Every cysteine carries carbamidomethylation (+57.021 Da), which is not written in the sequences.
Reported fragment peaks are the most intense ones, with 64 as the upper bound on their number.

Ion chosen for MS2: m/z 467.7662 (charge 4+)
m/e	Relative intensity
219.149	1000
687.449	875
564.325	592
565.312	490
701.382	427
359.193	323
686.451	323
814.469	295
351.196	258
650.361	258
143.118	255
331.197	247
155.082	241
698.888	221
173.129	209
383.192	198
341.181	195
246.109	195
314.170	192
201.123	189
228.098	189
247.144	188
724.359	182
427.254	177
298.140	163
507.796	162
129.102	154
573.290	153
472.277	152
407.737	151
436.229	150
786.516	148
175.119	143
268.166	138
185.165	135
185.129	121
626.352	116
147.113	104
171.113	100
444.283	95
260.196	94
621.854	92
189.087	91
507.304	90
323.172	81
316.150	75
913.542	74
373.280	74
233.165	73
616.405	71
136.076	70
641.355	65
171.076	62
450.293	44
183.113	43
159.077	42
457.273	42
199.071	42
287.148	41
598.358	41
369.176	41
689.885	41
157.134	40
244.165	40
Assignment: ISTGIPGLDTVLHGGFRK
Confidence: high, 99%
Elemental formula: C84H138N24O24
Calculated mass: 1867.0316 Da
Precursor mass error: +2.2 ppm
Cleavages seen: 13 of 17
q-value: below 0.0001
Residues whose order the peaks leave open: I1-S2, T3-G4, G15-R17
Labelled peaks:
mz,ion
129.10,y1-H2O
143.12,int. GI-CO
147.11,y1
155.08,int. PG
159.08,int. TG
171.08,int. ST-H2O
171.11,int. GI
173.13,a2
183.11,b2-H2O
189.09,int. ST
201.12,b2
228.10,int. STG-H2O
246.11,int. STG
268.17,int. GIP
298.14,int. DTV-H2O
316.15,int. DTV
331.20,a4
341.18,b4-H2O
351.20,y6²⁺
359.19,b4
383.19,int. PGLD
407.74,y7²⁺
444.28,a5
457.27,y8²⁺
472.28,b5
507.30,y4
507.80,y9²⁺
564.33,y5
565.31,y10²⁺
598.36,a7
621.85,y11²⁺
626.35,b7
641.36,y12-H2O²⁺
650.36,y12²⁺
689.89,y13-H2O²⁺
698.89,y13²⁺
701.38,y6
814.47,y7
913.54,y8

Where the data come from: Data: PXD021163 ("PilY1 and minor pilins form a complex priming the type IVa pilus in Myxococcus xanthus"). Sample origin: Myxococcus xanthus DK 1622. Sample conditions: strain: DK1622 derivative. enzyme=trypsin. Measured on Q Exactive.